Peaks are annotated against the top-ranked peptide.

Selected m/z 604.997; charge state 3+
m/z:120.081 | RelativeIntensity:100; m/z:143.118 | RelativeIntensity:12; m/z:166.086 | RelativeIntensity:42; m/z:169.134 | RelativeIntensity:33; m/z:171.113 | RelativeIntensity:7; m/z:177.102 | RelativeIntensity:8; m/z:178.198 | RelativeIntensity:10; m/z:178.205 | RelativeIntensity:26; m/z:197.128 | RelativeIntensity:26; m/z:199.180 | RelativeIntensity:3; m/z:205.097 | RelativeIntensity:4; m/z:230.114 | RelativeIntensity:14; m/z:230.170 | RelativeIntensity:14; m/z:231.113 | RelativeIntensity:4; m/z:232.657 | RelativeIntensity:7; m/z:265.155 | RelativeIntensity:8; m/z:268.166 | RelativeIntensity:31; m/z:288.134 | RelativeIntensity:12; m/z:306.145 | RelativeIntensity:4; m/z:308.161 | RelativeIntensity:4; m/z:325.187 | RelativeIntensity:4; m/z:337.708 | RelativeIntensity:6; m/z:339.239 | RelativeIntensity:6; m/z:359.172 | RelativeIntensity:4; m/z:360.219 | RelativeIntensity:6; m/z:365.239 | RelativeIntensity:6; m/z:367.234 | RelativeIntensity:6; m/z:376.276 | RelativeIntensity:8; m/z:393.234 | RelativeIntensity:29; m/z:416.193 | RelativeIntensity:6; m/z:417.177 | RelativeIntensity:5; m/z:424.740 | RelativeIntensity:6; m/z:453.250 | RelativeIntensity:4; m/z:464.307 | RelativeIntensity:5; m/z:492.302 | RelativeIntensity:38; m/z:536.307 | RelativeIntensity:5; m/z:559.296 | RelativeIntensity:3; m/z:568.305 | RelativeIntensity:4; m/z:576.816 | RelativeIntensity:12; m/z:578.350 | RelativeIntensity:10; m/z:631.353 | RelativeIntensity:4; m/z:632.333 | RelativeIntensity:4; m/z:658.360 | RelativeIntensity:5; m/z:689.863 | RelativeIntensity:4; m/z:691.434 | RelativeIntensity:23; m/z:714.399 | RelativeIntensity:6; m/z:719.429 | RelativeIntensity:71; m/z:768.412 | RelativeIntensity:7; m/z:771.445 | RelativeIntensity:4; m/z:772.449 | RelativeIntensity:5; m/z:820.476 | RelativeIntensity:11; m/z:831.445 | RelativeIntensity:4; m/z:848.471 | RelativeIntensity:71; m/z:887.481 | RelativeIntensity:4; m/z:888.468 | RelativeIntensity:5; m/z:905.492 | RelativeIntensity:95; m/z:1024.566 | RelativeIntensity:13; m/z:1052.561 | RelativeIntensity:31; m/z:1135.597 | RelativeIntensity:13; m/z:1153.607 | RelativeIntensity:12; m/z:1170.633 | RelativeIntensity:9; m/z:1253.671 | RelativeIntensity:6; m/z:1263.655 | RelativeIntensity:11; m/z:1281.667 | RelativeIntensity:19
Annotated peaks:
166.086 → y1
265.155 → y2
393.234 → b1
492.302 → b2
719.429 → b4
848.471 → b5
905.492 → b6
1052.561 → b7
1153.607 → b8
1281.667 → b9
831.445 → b5-NH3
887.481 → b6-H2O
888.468 → b6-NH3
1135.597 → b8-H2O
1263.655 → b9-H2O
365.239 → a1
464.307 → a2
578.350 → a3
691.434 → a4
820.476 → a5
1024.566 → a7
1253.671 → a9
143.118 → int. VA-CO
169.134 → int. PV-CO
171.113 → int. VA
177.102 → int. GF-CO
197.128 → int. PV
205.097 → int. GF
230.114 → int. TQ
268.166 → int. PVA
288.134 → int. GFT-H2O
306.145 → int. GFT
325.187 → int. QPV
367.234 → int. PVAV
120.081 → immonium F
230.170 → tag ion
Proposed peptide: (tmt)-YVNLEGFTQPVAVF
Estimated confidence: almost certain, 99%
Competing matches: none in contention
Mods: a TMT 6/10/11-plex tag on the N-terminus | Chemical formula: C84[13C]4H130N17[15N]O23 | Theoretical neutral mass: 1811.9661 Da | Intensity explained: 82% | Source protein: Carboxylesterase 1D (Ces1d, Q8VCT4) | Location: 37-50 | Taxon: Mus musculus | Neutral mass: 1811.969 Da

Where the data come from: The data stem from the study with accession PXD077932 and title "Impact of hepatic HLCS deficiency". The sample derives from Mus musculus. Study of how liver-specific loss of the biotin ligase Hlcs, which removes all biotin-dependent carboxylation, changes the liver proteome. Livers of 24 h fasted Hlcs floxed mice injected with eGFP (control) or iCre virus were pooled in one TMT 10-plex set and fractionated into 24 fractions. Recorded for this sample: run type: fraction series; material: liver; genotype: Hlcs floxed; time: 24 h fasted; tmt mix: eGFP-injected control and iCre-injected Hlcs liver knockout; fraction: 9. Protein digestion was performed with trypsin. Instrument and fragmentation method: Orbitrap Fusion Lumos, HCD.